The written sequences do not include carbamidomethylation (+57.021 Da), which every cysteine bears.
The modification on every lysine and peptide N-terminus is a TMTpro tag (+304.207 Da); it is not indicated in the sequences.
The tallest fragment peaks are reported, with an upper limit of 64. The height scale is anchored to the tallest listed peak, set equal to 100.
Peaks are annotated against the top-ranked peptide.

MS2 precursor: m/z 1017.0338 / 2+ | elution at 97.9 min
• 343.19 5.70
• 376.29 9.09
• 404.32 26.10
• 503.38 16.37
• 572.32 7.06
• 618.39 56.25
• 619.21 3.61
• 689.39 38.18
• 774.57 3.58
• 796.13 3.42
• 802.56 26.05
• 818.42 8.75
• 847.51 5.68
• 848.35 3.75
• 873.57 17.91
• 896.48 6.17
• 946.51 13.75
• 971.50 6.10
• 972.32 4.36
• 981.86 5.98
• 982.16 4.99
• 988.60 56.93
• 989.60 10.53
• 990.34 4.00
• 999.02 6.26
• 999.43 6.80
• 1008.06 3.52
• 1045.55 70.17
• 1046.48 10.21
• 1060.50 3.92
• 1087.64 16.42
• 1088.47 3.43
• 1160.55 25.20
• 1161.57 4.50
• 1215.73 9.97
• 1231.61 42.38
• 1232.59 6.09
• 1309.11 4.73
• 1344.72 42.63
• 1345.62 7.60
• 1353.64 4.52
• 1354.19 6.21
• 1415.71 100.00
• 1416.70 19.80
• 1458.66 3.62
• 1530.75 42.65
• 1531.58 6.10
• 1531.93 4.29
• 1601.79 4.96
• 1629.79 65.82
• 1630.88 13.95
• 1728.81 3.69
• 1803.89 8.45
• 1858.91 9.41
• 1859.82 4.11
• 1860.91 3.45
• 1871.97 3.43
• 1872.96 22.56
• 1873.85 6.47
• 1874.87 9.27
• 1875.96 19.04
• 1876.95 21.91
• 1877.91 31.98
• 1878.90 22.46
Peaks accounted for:
ion	m/z
y5	689.39
y6 +E	818.42
y7 +Q	946.51
y8 +V	1045.55
y9 +D	1160.55
y10 +A	1231.61
y11 +L	1344.72
y12 +A	1415.71
y13 +D	1530.75
y14 +V	1629.79
b1 +V	404.32
b3 +VD	618.39
b5 +AL	802.56
b6 +A	873.57
b7 +D	988.60
b8 +V	1087.64
b9 +Q	1215.73
b12 +EWA	1601.79
b14 +QE	1858.91
a1	376.29
a5	774.57
b2 or y4	503.38
prec-H2O 2+	1008.06
b3 iso1	619.21
b7 iso1	989.60
y8 iso1	1046.48
b8 iso1	1088.47
y9 iso1	1161.57
y10 iso1	1232.59
y11 iso1	1345.62
y12 iso1	1416.70
y13 iso1	1531.58
y14 iso1	1630.88
b14 iso1	1859.82
Putative peptide: VVDALADVQEWAQER
Chance of being right: 99%
Formula: C83[13C]7H142N22[15N]2O29
Matched intensity: 76%
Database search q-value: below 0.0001
Protein: Probable succinyl-diaminopimelate desuccinylase (KY5_0940c, A0A291Q371)
Residues: 222-236
Residues whose order the peaks leave open: W11-A12, Q13-E14

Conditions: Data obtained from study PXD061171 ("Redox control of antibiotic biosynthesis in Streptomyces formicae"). Species of origin: Streptomyces formicae. Recorded for this sample: material: whole-cell biomass; medium: SFM agar; time: 5 days growth. The sample was digested using trypsin. Instrument: Orbitrap Eclipse (fragmentation by CID). Fragment masses are of low resolution, good to about 0.5 m/z.